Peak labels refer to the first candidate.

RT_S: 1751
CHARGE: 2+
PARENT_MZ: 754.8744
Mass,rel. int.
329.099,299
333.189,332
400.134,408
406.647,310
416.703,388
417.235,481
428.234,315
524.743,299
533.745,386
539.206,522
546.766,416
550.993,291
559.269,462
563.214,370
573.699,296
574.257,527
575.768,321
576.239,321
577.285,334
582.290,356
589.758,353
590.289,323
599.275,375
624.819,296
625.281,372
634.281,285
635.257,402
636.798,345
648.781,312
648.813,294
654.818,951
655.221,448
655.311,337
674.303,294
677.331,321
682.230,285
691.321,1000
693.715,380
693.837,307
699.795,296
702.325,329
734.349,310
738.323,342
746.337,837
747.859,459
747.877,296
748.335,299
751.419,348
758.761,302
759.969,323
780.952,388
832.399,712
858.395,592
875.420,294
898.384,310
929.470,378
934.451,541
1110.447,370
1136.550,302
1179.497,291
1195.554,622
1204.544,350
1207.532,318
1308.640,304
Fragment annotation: {"y(6)": 691.321, "y(8)": 934.451, "y(10)": 1195.554, "y(11)": 1308.640, "y(11)^2+": 654.818, "y(5)-NH3": 559.269, "y(6)-NH3": 674.303, "y(10)-NH3^2+": 589.758}
Proposed sequence: SLINFDKDNISDK
Confidence: 0.90
Mods: none
Precursor mass error: -11.7 ppm
Cleavages seen: 4 of 12
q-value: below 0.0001
Observed mass: 1507.734 Da

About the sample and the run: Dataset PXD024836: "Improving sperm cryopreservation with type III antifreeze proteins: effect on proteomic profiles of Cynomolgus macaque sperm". The sample: organism: Macaca fascicularis; material: sperm. The proteins had been digested by trypsin. Acquisition was done on timsTOF Pro.